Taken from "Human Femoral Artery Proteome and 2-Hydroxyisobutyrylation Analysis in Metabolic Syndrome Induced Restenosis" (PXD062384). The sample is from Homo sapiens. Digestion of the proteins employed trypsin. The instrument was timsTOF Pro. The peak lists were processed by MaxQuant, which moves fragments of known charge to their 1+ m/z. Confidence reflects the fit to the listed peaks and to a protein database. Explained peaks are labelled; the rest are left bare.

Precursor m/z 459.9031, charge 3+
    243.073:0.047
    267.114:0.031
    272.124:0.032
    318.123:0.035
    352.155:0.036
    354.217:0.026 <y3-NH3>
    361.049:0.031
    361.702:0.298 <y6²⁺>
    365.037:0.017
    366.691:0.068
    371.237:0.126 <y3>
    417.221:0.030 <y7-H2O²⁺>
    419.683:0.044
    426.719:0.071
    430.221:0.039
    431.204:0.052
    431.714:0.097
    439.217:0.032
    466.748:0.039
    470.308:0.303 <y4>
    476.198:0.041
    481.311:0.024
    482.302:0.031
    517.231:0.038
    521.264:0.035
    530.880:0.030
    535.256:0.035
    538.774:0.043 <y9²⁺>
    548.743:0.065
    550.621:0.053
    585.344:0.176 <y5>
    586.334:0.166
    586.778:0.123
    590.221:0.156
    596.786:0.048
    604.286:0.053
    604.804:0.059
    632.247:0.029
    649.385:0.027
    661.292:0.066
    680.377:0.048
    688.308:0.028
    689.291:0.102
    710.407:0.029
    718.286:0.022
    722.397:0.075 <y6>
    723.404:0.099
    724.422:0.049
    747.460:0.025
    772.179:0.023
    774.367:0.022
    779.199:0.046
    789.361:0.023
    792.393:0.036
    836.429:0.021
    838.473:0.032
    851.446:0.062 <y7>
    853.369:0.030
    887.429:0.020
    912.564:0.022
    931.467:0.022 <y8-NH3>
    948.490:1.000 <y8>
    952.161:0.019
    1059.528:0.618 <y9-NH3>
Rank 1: GLMQPEHDVPVR
Estimated confidence: very high
Mods: none
Chemical formula: C59H96N18O18S
Theoretical neutral mass: 1376.6871 Da
Precursor mass error: +0.3 ppm
Cleavages seen: 7 of 11
Protein: Prostacyclin synthase (PTGIS, Q16647)
Protein positions: 484-495
Species: Homo sapiens
Cleavage: one end was not made by the enzyme